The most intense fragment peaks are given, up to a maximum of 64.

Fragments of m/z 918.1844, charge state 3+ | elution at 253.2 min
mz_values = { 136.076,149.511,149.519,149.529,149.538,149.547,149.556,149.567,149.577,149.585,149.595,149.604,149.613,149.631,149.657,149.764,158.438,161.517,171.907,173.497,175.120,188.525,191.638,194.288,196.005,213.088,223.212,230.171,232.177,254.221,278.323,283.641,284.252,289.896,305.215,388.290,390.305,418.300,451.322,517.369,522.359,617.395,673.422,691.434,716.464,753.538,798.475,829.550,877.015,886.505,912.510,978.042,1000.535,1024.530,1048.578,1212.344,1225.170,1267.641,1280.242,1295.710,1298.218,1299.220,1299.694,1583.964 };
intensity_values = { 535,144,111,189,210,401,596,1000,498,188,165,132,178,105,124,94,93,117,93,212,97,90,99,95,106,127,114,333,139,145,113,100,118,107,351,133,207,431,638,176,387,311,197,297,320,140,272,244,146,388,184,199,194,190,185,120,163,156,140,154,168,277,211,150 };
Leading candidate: [+304.2071]-LAQVIFDK[+304.2071]NDSDFEAK[+304.2071] (confident)
Formula: C106[13C]21H201N23[15N]6O37
Theoretical neutral mass: 2751.5265 Da
Mass error: +1.8 ppm
Intensity explained: 28%
Bond coverage: 8 of 15
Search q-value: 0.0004
Protein's organism: Mus musculus
Observed mass: 2751.531 Da
Residues the ladder does not order: A2-Q3, F6-D10, S11-D12, F13-E14
Ions assigned: 451.322 (y1), 418.300 (b1), 522.359 (y2), 305.215 (tag ion), 716.464 (b4), 617.395 (b3), 798.475 (y4), 829.550 (b5), 390.305 (a1), 978.042 (b12²⁺), 1000.535 (y6), 912.510 (parent-NH3³⁺), 877.015 (b10²⁺)

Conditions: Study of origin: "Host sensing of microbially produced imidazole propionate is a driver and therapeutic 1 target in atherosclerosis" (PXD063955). The specimen is from Mus musculus. The digestion used trypsin. Acquisition details: instrument Orbitrap Fusion, fragmentation HCD.